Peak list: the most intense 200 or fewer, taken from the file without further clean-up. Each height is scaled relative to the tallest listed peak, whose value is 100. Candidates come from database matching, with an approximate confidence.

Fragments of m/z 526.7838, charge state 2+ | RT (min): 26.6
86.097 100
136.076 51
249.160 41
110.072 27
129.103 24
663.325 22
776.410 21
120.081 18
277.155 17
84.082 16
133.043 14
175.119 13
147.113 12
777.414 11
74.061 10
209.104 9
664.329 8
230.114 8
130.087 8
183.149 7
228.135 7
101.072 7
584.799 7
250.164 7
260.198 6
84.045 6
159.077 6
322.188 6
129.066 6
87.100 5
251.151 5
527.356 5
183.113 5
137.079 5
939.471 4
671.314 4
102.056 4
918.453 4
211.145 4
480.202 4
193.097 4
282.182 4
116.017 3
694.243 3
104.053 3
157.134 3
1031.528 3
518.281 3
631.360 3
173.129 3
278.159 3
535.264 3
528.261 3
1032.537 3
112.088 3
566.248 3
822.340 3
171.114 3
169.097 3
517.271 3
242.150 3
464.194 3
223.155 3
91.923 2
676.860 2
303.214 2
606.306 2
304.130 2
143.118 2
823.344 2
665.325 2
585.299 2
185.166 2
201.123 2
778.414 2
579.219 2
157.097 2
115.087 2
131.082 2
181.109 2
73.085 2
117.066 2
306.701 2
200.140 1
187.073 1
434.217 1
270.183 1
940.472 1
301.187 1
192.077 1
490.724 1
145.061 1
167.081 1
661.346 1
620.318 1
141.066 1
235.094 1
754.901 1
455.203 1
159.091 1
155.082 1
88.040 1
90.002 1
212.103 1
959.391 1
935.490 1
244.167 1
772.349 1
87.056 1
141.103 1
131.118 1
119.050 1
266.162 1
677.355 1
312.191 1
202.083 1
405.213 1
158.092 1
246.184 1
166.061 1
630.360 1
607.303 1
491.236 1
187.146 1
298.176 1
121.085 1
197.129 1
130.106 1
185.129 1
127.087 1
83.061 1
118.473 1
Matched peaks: y1 175.119; y4 434.217; y5 535.264; y6 606.306; y7 663.325; y8 776.410; y9 939.471; b2 277.155; y1-NH3 158.092; a2 249.160; GA-CO internal 101.072; GA internal 129.066; LG-CO internal 143.118; LG internal 171.114; GAT-H2O internal 212.103; GAT internal 230.114; LGA internal 242.150; YLGA internal 405.213; imm T 74.061; imm L/I 86.097; imm M 104.053; imm R-NH3 112.088; imm Y 136.076; imm L/I isotope 87.100; imm Y isotope 137.079; a2 isotope 250.164; b2 isotope 278.159; y7 isotope 664.329; y8 isotope 777.414; y8 2nd isotope 778.414; y9 isotope 940.472
Plausible peptides:
1) IYLGATAGMR, 0.85
2) LYLGATAGMR, 0.15
Leucine and isoleucine cannot be told apart here.
Chemical formula: C46H77N13O13S; Error: +4.4 ppm; Intensity explained: 51%; Order not shown by the fragments: A7-M9

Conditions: Taxonomy: Mus musculus. Experimental condition: strain: GAN-KP gastric cancer cells; material: extracellular vesicles from conditioned medium. The protein sample was treated with trypsin for digestion. Acquisition instrument: Q Exactive.